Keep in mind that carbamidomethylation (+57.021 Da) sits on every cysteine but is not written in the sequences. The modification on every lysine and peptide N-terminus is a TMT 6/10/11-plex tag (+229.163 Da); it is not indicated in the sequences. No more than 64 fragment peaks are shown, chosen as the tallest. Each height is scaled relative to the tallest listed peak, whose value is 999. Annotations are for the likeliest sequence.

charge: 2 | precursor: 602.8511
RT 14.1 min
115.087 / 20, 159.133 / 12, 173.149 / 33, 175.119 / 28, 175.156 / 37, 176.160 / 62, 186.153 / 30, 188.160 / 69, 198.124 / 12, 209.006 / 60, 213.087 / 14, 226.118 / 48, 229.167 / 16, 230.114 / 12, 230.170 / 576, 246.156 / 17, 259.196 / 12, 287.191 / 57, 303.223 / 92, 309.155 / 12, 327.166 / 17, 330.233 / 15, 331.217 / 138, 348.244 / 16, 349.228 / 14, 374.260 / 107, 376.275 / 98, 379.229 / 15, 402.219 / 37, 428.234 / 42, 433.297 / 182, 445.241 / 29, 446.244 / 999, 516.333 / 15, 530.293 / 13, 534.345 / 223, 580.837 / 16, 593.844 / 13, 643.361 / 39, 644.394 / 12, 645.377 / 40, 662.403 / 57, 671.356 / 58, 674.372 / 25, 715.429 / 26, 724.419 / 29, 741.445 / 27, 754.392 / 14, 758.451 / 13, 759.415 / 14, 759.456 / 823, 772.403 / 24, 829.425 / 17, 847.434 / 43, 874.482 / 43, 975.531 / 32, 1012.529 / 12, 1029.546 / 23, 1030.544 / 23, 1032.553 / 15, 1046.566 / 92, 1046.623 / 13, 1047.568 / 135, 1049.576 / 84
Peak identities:
ion	m/z
int. PQ-CO	198.124
int. DP	213.087
int. PQ	226.118
int. QT	230.114
tag ion	230.170
a1	303.223
int. PQT-H2O	309.155
int. PQT	327.166
b1	331.217
y1	376.275
b2-H2O	428.234
y2	433.297
b2	446.244
y3-H2O	516.333
y3	534.345
precursor-H2O++	593.844
a4	643.361
y4-H2O	644.394
y4-NH3	645.377
y4	662.403
b4	671.356
y5-H2O	741.445
b5-H2O	754.392
y5	759.456
b5	772.403
b6	829.425
y6	874.482
Peptide call: TDPQTGK (confidence 0.99)
Modifications: only the fixed ones
Elemental formula: C46[13C]8H91N11[15N]2O17
Error: +1.0 ppm
Cleavages seen: 6 of 6
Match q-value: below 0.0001
Protein match: Glycerol-3-phosphate dehydrogenase, mitochondrial (GPD2, P43304)
Position in protein: 256-262
Taxon: Homo sapiens
Observed mass: 1203.688 Da
Residues the ladder does not order: none

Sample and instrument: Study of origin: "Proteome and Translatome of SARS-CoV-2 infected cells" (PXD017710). Origin (species): Homo sapiens. Conditions of this sample: run type: fraction series; material: cells; fraction: 3. Peptides were produced with trypsin as the protease. Instrument: Q Exactive HF (fragmentation by HCD).